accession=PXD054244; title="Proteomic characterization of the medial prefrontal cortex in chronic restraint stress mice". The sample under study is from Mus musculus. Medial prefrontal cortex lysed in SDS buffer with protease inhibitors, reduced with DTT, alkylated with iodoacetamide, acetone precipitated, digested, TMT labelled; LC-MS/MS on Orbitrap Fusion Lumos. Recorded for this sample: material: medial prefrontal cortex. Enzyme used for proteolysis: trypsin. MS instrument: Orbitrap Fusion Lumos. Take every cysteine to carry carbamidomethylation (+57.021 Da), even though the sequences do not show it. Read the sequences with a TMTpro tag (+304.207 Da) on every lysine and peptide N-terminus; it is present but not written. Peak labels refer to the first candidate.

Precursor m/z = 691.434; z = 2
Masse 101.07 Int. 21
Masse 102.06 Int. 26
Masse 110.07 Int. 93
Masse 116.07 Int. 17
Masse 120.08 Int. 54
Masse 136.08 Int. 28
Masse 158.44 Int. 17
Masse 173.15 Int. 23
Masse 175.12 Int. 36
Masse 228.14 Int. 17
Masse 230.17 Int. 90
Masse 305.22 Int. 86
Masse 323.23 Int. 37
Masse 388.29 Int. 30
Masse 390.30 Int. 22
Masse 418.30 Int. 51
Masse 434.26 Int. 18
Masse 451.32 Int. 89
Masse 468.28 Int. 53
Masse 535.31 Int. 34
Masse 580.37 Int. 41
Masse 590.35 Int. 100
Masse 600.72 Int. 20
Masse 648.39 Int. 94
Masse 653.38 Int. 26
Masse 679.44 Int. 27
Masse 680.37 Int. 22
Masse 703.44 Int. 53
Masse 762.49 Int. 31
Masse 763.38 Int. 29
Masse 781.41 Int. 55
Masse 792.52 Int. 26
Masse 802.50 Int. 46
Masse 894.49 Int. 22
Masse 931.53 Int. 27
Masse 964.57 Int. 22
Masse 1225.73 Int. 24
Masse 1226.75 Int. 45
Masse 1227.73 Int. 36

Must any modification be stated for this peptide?
No, there is none to report.

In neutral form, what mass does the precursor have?
The expression (m/z − 1.00728) × 2 evaluates to 1380.853 Da.

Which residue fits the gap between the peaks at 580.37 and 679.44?
Gap of 99.07 observed, consistent with residue mass 99.07 for valine (V).

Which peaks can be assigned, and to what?
451.32 -> y1 +K, 580.37 -> y2 +E, 679.44 -> y3 +V, 792.52 -> y4 +L, 964.57 -> y6 +GD, 418.30 -> b1 +L, 590.35 -> b3 +GD, 703.44 -> b4 +L, 802.50 -> b5 +V, 931.53 -> b6 +E, 390.30 -> a1, 102.06 -> imm(E), 305.22 -> intact tag

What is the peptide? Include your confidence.
LGDLVEK
Certainty: 0.95

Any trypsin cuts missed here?
Zero missed sites.

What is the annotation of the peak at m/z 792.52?
m/z 792.52 is labelled y4, which refers to the last 4 residues (LVEK), charge 1+.

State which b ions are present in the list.
b1, b3, b4, b5 and b6.